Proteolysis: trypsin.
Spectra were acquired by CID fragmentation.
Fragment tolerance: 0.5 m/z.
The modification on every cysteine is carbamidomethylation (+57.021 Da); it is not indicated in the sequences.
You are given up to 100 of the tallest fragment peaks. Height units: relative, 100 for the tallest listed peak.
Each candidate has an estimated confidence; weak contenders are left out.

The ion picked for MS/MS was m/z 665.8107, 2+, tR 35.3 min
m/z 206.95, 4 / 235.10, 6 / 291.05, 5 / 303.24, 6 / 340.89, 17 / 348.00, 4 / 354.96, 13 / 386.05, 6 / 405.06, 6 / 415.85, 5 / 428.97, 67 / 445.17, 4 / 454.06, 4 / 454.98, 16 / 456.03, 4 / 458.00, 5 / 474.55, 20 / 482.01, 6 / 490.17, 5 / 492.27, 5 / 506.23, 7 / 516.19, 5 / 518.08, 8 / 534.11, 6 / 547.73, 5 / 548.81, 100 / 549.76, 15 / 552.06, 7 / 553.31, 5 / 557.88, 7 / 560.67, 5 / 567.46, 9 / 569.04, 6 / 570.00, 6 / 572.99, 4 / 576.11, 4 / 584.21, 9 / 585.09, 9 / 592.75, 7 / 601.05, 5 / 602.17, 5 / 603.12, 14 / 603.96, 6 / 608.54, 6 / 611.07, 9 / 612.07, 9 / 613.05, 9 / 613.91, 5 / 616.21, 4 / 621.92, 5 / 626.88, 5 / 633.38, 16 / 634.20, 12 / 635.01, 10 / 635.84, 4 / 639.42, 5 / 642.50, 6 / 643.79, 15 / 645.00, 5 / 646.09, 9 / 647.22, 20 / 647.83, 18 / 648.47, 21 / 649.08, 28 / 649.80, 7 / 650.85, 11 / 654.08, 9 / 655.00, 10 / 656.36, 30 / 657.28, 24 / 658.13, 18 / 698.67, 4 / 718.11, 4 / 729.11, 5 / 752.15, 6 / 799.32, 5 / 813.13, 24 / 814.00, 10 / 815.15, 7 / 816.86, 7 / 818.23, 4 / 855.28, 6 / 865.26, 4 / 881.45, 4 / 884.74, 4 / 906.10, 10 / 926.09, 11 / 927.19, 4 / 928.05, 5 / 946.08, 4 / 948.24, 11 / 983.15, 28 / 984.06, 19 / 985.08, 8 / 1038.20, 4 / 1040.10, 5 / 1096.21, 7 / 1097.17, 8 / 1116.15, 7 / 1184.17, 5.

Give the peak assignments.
{"206.95": "a2", "235.10": "b2", "291.05": "y3", "348.00": "b3", "405.06": "b4", "490.17": "a5", "518.08": "b5", "534.11": "y5-18", "548.81": "y10(2+)", "552.06": "y5", "584.21": "y11(2+)", "647.22": "b6-18", "649.08": "y6-17", "813.13": "y7", "814.00": "y7 13C", "926.09": "y8", "927.19": "y8 13C", "983.15": "y9", "984.06": "y9 13C", "1040.10": "b9", "1096.21": "y10", "1184.17": "b11"}

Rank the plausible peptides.
YALGLM(ox)NCTSGK (prob. 99%)

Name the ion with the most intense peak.
m/z 548.81 is due to y10(2+), that is, the last 10 residues (LGLMNCTSGK), charge 2+.

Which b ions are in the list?
b2, b3, b4, b5, b9 and b11.

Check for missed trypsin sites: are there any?
None were missed.

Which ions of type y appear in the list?
y3, y5, y7, y8, y9, y10 and y11.